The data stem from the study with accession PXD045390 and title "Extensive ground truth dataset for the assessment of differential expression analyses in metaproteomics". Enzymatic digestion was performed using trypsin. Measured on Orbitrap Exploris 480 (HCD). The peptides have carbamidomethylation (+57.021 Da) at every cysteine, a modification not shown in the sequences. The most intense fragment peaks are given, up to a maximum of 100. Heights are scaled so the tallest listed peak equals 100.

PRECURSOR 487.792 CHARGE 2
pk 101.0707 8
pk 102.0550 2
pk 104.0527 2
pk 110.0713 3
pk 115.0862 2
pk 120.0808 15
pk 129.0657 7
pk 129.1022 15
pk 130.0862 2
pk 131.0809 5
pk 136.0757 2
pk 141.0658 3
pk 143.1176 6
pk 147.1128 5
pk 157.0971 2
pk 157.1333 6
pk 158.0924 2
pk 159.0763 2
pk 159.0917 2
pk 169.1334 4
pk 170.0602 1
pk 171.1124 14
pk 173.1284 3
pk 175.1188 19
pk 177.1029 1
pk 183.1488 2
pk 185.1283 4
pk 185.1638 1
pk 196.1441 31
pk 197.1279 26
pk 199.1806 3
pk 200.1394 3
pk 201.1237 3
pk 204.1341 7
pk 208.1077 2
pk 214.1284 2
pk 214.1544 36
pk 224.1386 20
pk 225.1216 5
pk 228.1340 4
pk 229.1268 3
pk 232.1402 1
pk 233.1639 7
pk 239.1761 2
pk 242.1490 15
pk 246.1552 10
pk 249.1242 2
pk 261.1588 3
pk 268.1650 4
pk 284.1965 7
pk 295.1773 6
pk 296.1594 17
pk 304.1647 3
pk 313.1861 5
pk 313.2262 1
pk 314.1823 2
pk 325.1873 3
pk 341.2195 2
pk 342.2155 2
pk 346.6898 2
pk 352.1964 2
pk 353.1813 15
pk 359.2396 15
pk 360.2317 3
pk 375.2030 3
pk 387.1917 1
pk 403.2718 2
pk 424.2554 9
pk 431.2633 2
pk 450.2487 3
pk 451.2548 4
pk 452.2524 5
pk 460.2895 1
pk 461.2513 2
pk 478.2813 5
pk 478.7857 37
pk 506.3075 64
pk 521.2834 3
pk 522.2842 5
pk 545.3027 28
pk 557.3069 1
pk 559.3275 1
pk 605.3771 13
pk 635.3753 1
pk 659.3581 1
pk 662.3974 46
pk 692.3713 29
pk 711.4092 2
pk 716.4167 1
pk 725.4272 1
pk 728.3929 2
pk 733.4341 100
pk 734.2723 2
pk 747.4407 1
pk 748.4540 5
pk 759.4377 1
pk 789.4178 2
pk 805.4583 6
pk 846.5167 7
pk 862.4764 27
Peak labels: {"a1": 101.0707, "Imm-F": 120.0808, "int AG": 129.0657, "int GV-CO": 129.1022, "int GV": 157.0971, "int LA-CO": 157.1333, "y1-NH3": 158.0924, "y1": 175.1188, "int LA": 185.1283, "a2": 214.1544, "b2-H2O": 224.1386, "b2-NH3": 225.1216, "int AGV": 228.1340, "y2-NH3": 229.1268, "int FL-CO": 233.1639, "b2": 242.1490, "y2": 246.1552, "int FL": 261.1588, "b3-H2O": 295.1773, "b3-NH3": 296.1594, "int GVF": 304.1647, "b3": 313.1861, "int LAGV": 341.2195, "y3-NH3": 342.2155, "b4-H2O": 352.1964, "b4-NH3": 353.1813, "y3": 359.2396, "int AGVF": 375.2030, "int VFLA": 431.2633, "b5-NH3": 452.2524, "precursor-H2O 2+": 478.7857, "y4": 506.3075, "y5": 605.3771, "y6": 662.3974, "y7": 733.4341, "y8": 846.5167}
Interpretation: QLAGVFLAR 0.99
Mods: none | Monoisotopic mass: 973.5709 Da | Share of listed intensity explained: 62% | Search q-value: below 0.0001 | Precursor neutral mass: 973.569 Da